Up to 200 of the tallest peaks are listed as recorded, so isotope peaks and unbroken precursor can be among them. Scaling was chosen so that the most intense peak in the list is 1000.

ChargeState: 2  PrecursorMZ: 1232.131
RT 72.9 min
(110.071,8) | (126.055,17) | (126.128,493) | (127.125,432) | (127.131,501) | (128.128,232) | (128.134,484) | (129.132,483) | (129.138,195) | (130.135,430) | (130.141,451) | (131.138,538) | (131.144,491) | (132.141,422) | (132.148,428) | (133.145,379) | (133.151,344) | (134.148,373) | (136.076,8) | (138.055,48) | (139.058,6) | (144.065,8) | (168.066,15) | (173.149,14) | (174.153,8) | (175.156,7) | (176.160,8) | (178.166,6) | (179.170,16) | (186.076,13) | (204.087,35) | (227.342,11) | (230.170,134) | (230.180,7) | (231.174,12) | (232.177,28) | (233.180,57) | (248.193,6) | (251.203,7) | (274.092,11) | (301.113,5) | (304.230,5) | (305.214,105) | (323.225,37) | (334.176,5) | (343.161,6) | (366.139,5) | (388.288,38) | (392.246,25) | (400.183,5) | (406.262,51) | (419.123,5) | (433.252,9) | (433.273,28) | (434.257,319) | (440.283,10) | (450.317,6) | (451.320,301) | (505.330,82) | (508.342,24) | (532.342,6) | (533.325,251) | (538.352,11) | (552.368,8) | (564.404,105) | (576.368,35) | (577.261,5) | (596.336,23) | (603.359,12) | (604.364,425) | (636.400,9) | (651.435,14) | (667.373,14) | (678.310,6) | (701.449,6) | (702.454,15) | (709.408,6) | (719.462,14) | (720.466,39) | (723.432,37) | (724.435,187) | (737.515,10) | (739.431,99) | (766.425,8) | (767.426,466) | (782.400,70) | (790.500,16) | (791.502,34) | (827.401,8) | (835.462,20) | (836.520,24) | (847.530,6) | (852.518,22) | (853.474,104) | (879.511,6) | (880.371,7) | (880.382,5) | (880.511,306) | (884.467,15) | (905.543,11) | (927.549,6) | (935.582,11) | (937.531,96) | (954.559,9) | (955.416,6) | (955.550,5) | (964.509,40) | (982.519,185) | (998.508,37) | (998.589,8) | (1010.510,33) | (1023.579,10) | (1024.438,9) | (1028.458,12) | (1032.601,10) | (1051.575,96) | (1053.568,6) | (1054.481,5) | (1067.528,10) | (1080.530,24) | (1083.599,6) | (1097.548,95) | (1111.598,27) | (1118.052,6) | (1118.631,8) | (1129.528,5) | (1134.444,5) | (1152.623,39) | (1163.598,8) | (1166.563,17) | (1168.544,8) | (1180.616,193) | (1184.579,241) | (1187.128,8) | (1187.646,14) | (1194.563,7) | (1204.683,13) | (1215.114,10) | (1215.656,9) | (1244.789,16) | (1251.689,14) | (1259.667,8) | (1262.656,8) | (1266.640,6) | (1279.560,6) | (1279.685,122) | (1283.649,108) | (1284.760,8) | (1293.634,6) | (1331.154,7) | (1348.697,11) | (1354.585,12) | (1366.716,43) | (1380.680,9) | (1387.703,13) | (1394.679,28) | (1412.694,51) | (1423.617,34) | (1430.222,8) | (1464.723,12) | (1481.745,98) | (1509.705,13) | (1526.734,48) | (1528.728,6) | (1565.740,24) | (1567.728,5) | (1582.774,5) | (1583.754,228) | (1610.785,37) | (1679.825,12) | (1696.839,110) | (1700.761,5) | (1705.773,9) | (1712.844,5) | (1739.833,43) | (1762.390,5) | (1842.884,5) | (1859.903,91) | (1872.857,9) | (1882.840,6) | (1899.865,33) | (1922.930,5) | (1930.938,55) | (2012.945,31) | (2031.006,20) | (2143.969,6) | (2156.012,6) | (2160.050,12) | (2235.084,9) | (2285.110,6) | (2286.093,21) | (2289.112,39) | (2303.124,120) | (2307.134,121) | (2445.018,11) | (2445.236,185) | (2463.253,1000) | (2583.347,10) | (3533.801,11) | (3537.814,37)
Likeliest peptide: (tmtpro)-EVAYLGNEVSDEEC(cam)LK(tmtpro) 99%
Elemental formula: C94[13C]14H173N21[15N]4O37S | Monoisotopic mass: 2462.2496 Da | Share of listed intensity explained: 85% | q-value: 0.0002 | Source protein: N-acylneuraminate cytidylyltransferase (Cmas, P69060) | Protein's organism: Rattus norvegicus | Measured neutral mass: 2462.247 Da | Order taken from the database: none
What each peak is:
- 126.128: reporter
- 127.125: reporter
- 127.131: reporter
- 128.128: reporter
- 128.134: reporter
- 129.132: reporter
- 129.138: reporter
- 130.135: reporter
- 130.141: reporter
- 131.138: reporter
- 131.144: reporter
- 132.141: reporter
- 132.148: reporter
- 133.145: reporter
- 133.151: reporter
- 134.148: reporter
- 136.076: Y immonium
- 301.113: internal GNE
- 305.214: whole tag
- 334.176: internal VAY
- 343.161: internal NEV
- 400.183: internal GNEV
- 406.262: a1
- 419.123: internal EEC(cam)
- 434.257: b1
- 451.320: y1
- 505.330: a2
- 533.325: b2
- 564.404: y2
- 576.368: a3
- 604.364: b3
- 724.435: y3
- 739.431: a4
- 767.426: b4
- 835.462: y4-H2O
- 852.518: a5
- 853.474: y4
- 880.511: b5
- 937.531: b6
- 964.509: y5-H2O
- 982.519: y5
- 1023.579: a7
- 1051.575: b7
- 1080.530: y6-NH3
- 1097.548: y6
- 1152.623: a8
- 1163.598: b8-NH3
- 1166.563: y7-H2O
- 1180.616: b8
- 1184.579: y7
- 1251.689: a9
- 1262.656: b9-NH3
- 1279.685: b9
- 1283.649: y8
- 1348.697: b10-H2O
- 1366.716: b10
- 1394.679: y9-H2O
- 1412.694: y9
- 1464.723: b11-NH3
- 1481.745: b11
- 1509.705: y10-NH3
- 1526.734: y10
- 1565.740: y11-H2O
- 1583.754: y11
- 1610.785: b12
- 1679.825: y12-NH3
- 1696.839: y12
- 1739.833: b13
- 1842.884: y13-NH3
- 1859.903: y13
- 1882.840: b14-NH3
- 1899.865: b14
- 1930.938: y14
- 2012.945: b15
- 2463.253: precursor

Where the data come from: Organism: Rattus norvegicus. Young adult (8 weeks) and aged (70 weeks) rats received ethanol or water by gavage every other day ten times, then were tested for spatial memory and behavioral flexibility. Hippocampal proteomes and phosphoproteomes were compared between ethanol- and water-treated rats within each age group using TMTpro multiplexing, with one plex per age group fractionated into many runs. Conditions of this sample: material: hippocampus; time: young adult (8 weeks old at start); tmt mix: ethanol gavage and water gavage rats; fraction: 13. Protease: trypsin. Instrument of acquisition: Q Exactive HF.